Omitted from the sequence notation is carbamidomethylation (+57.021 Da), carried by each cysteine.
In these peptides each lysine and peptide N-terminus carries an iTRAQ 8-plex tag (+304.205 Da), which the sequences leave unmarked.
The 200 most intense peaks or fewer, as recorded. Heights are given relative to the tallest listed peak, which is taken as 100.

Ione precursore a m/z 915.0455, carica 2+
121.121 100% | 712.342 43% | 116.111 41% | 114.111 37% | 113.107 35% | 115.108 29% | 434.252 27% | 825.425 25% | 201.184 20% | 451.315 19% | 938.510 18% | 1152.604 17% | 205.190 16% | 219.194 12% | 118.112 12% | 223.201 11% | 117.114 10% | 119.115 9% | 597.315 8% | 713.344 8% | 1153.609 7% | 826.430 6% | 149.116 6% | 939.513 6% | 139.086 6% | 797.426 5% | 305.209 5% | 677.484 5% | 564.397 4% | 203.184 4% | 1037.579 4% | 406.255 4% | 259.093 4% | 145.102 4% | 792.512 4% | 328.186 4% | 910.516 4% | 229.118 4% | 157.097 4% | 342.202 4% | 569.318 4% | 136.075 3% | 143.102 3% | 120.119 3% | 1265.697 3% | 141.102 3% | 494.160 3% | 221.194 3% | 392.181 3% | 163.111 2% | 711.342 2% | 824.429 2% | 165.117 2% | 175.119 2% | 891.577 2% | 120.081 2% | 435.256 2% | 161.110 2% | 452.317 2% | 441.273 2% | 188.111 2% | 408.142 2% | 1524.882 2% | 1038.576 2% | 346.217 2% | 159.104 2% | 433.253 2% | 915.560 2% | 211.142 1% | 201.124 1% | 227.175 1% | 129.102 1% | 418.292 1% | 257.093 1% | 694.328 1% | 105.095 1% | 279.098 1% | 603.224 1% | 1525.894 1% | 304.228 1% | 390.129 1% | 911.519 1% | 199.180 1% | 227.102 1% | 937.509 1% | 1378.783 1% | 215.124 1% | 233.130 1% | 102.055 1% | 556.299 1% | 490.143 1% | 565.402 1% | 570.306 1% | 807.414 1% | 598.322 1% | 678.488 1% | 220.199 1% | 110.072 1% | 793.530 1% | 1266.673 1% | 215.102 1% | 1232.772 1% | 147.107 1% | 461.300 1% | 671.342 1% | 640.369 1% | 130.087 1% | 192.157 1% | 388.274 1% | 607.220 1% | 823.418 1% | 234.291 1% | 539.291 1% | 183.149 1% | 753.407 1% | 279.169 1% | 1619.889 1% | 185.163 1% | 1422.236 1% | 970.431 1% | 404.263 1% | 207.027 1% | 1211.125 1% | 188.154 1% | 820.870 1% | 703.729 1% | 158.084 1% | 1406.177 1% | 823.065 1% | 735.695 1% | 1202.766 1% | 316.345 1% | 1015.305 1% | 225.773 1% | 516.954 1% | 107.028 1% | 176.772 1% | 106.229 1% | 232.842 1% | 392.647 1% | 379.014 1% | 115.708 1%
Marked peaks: 102.055: imm E, 113.107: tag reporter, 114.111: tag reporter, 115.108: tag reporter, 116.111: tag reporter, 117.114: tag reporter, 118.112: tag reporter, 119.115: tag reporter, 120.119: tag reporter, 121.121: tag reporter, 136.075: imm Y, 199.180: internal-LL-CO, 201.124: internal-DL-CO, 215.102: internal-VD, 227.175: internal-LL, 229.118: internal-DL, 279.098: internal-YD, 305.209: tag ion, 328.186: internal-LVD, 342.202: internal-DLL, 392.181: internal-YDL, 406.255: a1, 434.252: b1, 435.256: b1 M+1, 451.315: y1, 452.317: y1 M+1, 564.397: y2, 565.402: y2 M+1, 569.318: a2, 597.315: b2, 598.322: b2 M+1, 677.484: y3, 678.488: y3 M+1, 694.328: b3-H2O, 712.342: b3, 713.344: b3 M+1, 792.512: y4, 797.426: a4, 807.414: b4-H2O, 825.425: b4, 826.430: b4 M+1, 891.577: y5, 910.516: a5, 911.519: a5 M+1, 938.510: b5, 939.513: b5 M+1, 1037.579: b6, 1038.576: b6 M+1, 1152.604: b7, 1153.609: b7 M+1, 1232.772: y8, 1265.697: b8, 1378.783: b9
Possible sequences:
- EYDLLVDLIK (almost certain, 99%)
Monoisotopic mass: 1828.0807 Da; Precursor error: -2.3 ppm; From protein: NAD-dependent epimerase/dehydratase domain-containing protein (PTTT1_LOCUS6303, A0A8J9S0J9); Measured neutral mass: 1828.076 Da; Stretches of unproven order: none

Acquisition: The sample is from Phaeodactylum tricornutum. Experimental condition: material: cells. The digestion used trypsin. Instrument used: LTQ Orbitrap Velos.